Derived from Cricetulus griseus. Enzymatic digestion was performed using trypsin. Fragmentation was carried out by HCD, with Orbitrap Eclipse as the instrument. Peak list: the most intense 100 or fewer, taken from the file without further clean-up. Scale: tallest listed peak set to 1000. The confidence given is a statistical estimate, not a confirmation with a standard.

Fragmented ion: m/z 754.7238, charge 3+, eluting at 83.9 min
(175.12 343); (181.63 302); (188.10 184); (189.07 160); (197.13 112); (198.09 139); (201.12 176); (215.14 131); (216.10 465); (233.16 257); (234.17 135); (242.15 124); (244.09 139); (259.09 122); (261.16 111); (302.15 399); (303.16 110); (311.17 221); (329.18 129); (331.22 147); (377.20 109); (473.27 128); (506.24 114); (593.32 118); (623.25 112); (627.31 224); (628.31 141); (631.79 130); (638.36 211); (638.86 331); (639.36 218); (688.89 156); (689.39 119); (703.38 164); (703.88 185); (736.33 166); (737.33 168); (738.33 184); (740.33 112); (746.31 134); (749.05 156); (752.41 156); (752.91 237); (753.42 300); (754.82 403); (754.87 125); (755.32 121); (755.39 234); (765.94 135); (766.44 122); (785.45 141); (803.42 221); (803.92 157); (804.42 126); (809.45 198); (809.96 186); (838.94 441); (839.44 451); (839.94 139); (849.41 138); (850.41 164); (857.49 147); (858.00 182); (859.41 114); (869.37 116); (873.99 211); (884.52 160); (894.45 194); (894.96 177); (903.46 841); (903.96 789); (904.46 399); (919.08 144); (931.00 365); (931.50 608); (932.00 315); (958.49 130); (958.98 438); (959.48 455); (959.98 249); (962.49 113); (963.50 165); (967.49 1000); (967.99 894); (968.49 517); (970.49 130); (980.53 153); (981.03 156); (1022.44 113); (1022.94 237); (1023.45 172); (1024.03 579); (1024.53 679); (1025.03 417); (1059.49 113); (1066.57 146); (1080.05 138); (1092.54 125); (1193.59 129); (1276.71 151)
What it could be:
1. NTLQEANDILSNLKDFDRR [0.99]
Molecular formula: C95H156N30O34 | Intensity explained: 49% | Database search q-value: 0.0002 | Observed mass: 2261.150 Da | Order not fixed by the main ion series: N1-T2, N7-D8, I9-D15, F16-D17
Peaks accounted for: y16++ at 967.49, y16++ M+1 at 967.99, y15++ at 903.46, y15++ M+1 at 903.96, y17++ M+1 at 1024.53, y17++ at 1024.03, y16++ M+2 at 968.49, b2 at 216.10, y16-NH3++ M+1 at 959.48, y14++ M+1 at 839.44, y14++ at 838.94, y16-NH3++ at 958.98, y17++ M+2 at 1025.03, y15++ M+2 at 904.46, y1 at 175.12, y16-NH3++ M+2 at 959.98, y13++ at 803.42, b3-H2O at 311.17, y15-H2O++ at 894.45, a2 at 188.10, y15-H2O++ M+1 at 894.96, y13++ M+1 at 803.92, prec-NH3+++ at 749.05, y11++ at 688.89, y2 at 331.22, y14++ M+2 at 839.94, b2-H2O at 198.09, y16-H2O++ at 958.49, b3 at 329.18, y13++ M+2 at 804.42, y11++ M+1 at 689.39, y4 at 593.32, b8-NH3 at 869.37